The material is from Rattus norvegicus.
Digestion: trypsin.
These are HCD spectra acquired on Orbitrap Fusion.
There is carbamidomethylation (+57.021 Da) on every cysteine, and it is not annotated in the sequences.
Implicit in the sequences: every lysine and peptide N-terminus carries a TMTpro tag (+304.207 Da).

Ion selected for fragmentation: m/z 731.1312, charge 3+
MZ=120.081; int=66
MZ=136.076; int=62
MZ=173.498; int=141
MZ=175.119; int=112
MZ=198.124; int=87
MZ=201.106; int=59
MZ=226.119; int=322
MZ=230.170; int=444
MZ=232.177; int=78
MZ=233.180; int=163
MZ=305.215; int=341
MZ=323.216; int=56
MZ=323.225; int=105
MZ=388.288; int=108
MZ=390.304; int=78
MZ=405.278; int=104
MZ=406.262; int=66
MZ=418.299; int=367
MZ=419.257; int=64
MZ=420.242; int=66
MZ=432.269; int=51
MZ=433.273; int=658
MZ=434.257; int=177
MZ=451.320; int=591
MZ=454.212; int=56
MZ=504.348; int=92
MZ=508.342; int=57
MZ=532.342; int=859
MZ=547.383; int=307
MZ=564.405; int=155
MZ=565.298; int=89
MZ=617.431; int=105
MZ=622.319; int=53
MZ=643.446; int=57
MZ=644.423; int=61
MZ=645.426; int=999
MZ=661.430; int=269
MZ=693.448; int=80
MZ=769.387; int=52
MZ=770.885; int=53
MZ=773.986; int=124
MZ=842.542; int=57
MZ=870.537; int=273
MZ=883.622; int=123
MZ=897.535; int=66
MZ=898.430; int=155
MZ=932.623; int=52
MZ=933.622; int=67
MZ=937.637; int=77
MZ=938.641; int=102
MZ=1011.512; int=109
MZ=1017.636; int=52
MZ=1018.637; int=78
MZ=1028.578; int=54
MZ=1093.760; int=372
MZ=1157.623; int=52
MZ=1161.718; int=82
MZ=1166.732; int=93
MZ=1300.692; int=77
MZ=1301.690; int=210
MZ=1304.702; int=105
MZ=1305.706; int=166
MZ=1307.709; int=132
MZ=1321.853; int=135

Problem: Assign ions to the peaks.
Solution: 451.320 -> y1 +K, 883.622 -> y2 +K, 1093.760 -> y4 +PI, 547.383 -> y4 2+, 1321.853 -> y6 +PM, 661.430 -> y6 2+, 773.986 -> y8 2+ +PQ, 433.273 -> b1 +Q, 532.342 -> b2 +V, 645.426 -> b3 +L, 870.537 -> b5 +PQ, 405.278 -> a1, 504.348 -> a2, 617.431 -> a3, 842.542 -> a5, 198.124 -> internal PQ-CO, 226.119 -> internal PQ, 454.212 -> internal PQPM, 643.446 -> internal PIK, 305.215 -> whole tag

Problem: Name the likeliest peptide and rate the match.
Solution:
* QVLPQPMPIKK [99%]

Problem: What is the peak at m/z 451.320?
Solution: Ion: y1. m/z: 451.320. Corresponds to the last residue (K), charge 1+.

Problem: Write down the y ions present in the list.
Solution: y1, y2, y4, y6 and y8.